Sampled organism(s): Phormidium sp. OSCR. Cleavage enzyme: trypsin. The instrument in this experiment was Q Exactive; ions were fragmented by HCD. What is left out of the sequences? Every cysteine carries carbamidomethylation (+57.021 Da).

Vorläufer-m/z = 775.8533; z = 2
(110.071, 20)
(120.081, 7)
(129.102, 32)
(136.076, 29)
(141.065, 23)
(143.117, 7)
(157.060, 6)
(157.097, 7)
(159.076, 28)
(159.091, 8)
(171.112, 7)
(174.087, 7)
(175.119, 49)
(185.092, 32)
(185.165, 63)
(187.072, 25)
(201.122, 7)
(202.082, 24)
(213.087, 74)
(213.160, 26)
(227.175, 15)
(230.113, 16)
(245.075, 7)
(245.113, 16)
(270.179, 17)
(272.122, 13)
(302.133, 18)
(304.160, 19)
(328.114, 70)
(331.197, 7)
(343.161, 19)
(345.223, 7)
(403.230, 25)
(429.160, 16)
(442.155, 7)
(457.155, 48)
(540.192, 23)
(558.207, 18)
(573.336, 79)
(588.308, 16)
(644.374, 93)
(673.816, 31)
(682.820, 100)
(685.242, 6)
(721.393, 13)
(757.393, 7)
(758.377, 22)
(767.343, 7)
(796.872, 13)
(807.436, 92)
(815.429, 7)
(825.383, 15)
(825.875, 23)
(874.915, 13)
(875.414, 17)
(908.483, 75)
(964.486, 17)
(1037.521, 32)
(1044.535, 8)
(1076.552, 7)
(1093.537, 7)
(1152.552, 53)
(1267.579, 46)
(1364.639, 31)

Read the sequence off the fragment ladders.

The precursor at m/z 775.8533 with charge 2+ has a neutral mass of 1549.692 Da.

Here is the y series, read from the C-terminus and starting from water plus a proton (19.018):
y1 175.119: +156.101 = R
y2 304.160: +129.041 = E
y3 403.230: +99.070 = V
y5 573.336: +170.106 = a gap that could be A + V, or G + L/I
y6 644.374: +71.038 = A
y7 807.436: +163.062 = Y
y8 908.483: +101.047 = T
y9 1037.521: +129.038 = E
y10 1152.552: +115.031 = D
y11 1267.579: +115.027 = D
y12 1364.639: +97.060 = P
Remaining mass between the last y ion and MH+: 186.06 = a gap that could be W, or A + D, or E + G

Putting the steps together: [gap 186.06]PDDETYA[gap 170.106]VER. This is not a full sequence.

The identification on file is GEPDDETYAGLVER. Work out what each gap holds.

GE weighs 186.064, for the gap of 186.06.
GL weighs 170.106, for the gap of 170.106.
The whole peptide comes to 1549.690 Da, against 1549.692 measured.

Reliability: 0.99
Peak assignments:
136.076	immonium Y
143.117	internal GL-CO
159.076	a(2)
171.112	internal GL
175.119	y(1)
185.092	internal PD-CO
185.165	internal LV-CO
187.072	b(2)
213.087	internal PD
213.160	internal LV
245.075	internal DE
270.179	internal GLV
304.160	y(2)
328.114	internal PDD
403.230	y(3)
457.155	internal EPDD
558.207	internal PDDET
573.336	y(5)
644.374	y(6)
673.816	y(12)-H2O++
682.820	y(12)++
767.343	prec-NH3++
807.436	y(7)
908.483	y(8)
1037.521	y(9)
1152.552	y(10)
1267.579	y(11)
1364.639	y(12)